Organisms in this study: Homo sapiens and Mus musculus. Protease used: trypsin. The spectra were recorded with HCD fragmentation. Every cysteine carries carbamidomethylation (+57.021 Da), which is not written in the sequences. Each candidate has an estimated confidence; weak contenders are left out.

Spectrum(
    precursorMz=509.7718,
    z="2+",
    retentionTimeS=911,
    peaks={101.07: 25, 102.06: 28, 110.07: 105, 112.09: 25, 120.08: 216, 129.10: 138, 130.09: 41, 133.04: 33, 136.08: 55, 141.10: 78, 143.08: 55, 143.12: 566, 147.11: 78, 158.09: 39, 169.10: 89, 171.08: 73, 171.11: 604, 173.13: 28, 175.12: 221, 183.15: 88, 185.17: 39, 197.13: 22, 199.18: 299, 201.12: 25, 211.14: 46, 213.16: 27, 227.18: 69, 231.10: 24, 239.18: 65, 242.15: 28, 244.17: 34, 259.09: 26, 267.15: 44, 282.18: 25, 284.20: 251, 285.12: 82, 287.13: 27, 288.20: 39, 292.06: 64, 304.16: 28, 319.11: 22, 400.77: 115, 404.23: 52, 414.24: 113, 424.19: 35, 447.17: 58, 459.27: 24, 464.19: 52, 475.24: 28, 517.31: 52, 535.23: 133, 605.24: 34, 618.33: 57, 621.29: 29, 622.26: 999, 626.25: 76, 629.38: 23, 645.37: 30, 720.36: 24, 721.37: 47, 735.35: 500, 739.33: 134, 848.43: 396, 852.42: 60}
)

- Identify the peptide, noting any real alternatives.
  AVLISACER (very strong)

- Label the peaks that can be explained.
  y_5+ at 622.26 | b_2+ at 171.11 | a_2+ at 143.12 | y_6+ at 735.35 | y_7+ at 848.43 | int. LI-CO at 199.18 | b_3+ at 284.20 | y_1+ at 175.12 | y_4+ at 535.23 | int. LI at 227.18 | y_3-NH3+ at 447.17 | y_3+ at 464.19 | int. VL-CO at 185.17 | y_1-NH3+ at 158.09 | y_5-NH3+ at 605.24 | immonium C(cam) at 133.04 | int. IS-CO at 173.13 | immonium E at 102.06 | y_2+ at 304.16 | y_2-NH3+ at 287.13 | int. VL at 213.16 | immonium R-NH3 at 112.09 | int. IS at 201.12 | int. SAC at 319.11

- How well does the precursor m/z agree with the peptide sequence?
  Using the theoretical m/z of 509.7711, one obtains an error of +1.3 ppm.